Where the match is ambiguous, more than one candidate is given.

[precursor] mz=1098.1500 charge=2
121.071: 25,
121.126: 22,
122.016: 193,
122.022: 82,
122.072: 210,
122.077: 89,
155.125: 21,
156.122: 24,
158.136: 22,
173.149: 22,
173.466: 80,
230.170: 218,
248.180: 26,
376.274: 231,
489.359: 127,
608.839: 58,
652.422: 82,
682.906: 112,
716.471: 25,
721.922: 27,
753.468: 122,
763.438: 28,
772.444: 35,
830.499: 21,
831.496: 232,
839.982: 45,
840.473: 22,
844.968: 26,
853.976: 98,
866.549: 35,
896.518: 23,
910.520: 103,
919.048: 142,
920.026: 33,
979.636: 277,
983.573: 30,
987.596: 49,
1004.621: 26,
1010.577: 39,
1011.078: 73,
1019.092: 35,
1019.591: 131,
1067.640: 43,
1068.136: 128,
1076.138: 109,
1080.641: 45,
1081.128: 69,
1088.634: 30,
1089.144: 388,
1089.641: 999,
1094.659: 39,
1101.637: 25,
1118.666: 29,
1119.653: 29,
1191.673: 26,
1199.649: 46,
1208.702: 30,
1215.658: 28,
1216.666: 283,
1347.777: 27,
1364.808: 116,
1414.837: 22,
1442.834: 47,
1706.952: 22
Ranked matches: {"[TMT6plex]-EK[TMT6plex]DRNDLITYLK[TMT6plex]": "99%"}
Monoisotopic mass: 2194.2930 Da | Mass error: -3.4 ppm | Explained intensity: 69% | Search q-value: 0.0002 | Observed mass: 2194.285 Da | Order not fixed by the main ion series: none
Ion assignments: 1089.641 precursor-NH3^2+; 1089.144 precursor-H2O^2+; 1216.666 b6; 979.636 y6; 831.496 b3; 376.274 y1; 230.170 cleaved tag; 919.048 y11^2+; 489.359 y2; 753.468 y4; 1364.808 y9; 682.906 y9^2+; 910.520 b11^2+; 853.976 b10^2+; 652.422 y3; 608.839 b6^2+; 987.596 b4; 1442.834 b8; 1199.649 b6-NH3; 1094.659 y7; 772.444 b9^2+; 866.549 y5; 1208.702 y8; 763.438 b9-H2O^2+; 721.922 b8^2+; 1347.777 y9-NH3; 844.968 b10-H2O^2+; 1191.673 y8-NH3; 1101.637 b5; 716.471 b2; 1706.952 b10; 1414.837 a8

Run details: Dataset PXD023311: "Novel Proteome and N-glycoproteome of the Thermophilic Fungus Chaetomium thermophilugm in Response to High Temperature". Sample source (organism): Thermochaetoides thermophila. Conditions of this sample: strain: CGMCC 3.17990; material: mycelium; medium: CCM medium; time: 3 days growth; temperature: 30, 50 and 55 °C mixed in one TMT set; fraction: 9. The enzyme used for digestion was trypsin. The spectra come from Q Exactive Plus, and fragmentation was by HCD.